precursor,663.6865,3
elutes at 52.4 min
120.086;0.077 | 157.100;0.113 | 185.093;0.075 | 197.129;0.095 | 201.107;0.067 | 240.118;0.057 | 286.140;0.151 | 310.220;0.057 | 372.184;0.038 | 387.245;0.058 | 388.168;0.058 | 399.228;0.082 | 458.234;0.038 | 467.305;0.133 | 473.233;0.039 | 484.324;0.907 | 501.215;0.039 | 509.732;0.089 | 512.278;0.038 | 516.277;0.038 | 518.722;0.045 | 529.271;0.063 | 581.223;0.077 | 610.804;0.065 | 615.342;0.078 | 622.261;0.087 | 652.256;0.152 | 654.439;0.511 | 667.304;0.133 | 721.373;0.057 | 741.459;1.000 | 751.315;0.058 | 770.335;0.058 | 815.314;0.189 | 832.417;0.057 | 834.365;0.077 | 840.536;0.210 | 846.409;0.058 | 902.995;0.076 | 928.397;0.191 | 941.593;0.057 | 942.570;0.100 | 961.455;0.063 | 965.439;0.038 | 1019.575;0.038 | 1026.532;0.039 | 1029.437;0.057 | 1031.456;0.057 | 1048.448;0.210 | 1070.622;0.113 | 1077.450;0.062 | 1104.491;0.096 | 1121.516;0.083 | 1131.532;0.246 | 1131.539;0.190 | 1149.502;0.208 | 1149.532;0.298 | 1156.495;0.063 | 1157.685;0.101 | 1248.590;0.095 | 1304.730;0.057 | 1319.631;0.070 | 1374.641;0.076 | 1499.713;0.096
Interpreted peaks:
y_7	741.459
y_4	484.324
y_6	654.439
b_10	1149.532
b_10-H2O	1131.532
y_8	840.536
y_4-NH3	467.305
a_2	157.100
y_10	1070.622
PV internal	197.129
b_11	1248.590
y_16++	902.995
b_13-H2O	1374.641
b_2	185.093
b_7	832.417
y_9	941.593
y_12	1304.730
HFSE internal	501.215
What it could be:
#1 SPIYSHFSETVSGLPVIR (good, 90%)
Modified residues: none; Monoisotopic mass: 1988.0367 Da; Precursor mass error: +0.5 ppm; Neutral mass: 1988.038 Da; Residues the ladder does not order: S1-P2, I3-H6, G13-L14, P15-R18

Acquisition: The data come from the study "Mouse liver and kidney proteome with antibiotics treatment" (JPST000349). Biological source: Mus musculus. The digest was prepared with trypsin. Spectra from TripleTOF 5600.